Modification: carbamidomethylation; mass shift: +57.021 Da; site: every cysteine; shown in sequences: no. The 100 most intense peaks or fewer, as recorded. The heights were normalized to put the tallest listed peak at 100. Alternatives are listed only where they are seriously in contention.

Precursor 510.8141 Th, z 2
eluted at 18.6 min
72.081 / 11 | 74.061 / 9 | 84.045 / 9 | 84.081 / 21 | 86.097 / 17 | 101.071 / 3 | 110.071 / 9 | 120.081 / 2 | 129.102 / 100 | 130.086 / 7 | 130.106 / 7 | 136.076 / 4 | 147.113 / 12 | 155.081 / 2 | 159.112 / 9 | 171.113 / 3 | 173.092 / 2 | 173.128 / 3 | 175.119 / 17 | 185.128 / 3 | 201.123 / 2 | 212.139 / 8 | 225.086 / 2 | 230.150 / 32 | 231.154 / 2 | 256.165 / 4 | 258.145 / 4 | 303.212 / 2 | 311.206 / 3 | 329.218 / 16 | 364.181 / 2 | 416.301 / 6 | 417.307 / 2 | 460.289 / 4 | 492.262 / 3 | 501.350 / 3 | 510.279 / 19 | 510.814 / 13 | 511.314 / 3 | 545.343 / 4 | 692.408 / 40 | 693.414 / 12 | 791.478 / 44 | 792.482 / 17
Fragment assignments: 72.081 [imm V] | 74.061 [a(1)] | 84.081 [imm K-NH3] | 86.097 [imm L/I] | 120.081 [imm F] | 175.119 [y(1)] | 212.139 [b(2)-H2O] | 230.150 [b(2)] | 231.154 [b(2)+i] | 303.212 [y(2)] | 311.206 [b(3)-H2O] | 329.218 [b(3)] | 416.301 [y(3)] | 417.307 [y(3)+i] | 460.289 [y(7)(2+)] | 510.814 [p(2+)] | 511.314 [p(2+)+i] | 545.343 [y(4)] | 692.408 [y(5)] | 693.414 [y(5)+i] | 791.478 [y(6)] | 792.482 [y(6)+i]
Possible peptides: {"TKVFQ(+0.98)LKR": "secure"}
Mods: deamidation on Q5; Elemental formula: C47H81N13O12; Monoisotopic mass: 1019.6128 Da; Precursor mass error: +0.9 ppm; Share of listed intensity explained: 58%; Bond coverage: 7 of 7; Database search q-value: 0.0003; From protein: Alpha-2-macroglobulin (A2M, P01023); Position in protein: 306-313; Precursor neutral mass: 1019.614 Da; Stretches of unproven order: none

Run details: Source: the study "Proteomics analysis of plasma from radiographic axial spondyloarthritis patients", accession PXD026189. Sample species: Homo sapiens. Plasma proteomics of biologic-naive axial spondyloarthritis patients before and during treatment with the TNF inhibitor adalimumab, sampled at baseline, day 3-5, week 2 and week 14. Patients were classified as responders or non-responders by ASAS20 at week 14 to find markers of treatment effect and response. Sample details: material: depleted plasma; treatment: adalimumab; clinical group: axial spondyloarthritis, non-responder. Peptides were generated by digestion with trypsin. Source instrument: Q Exactive HF.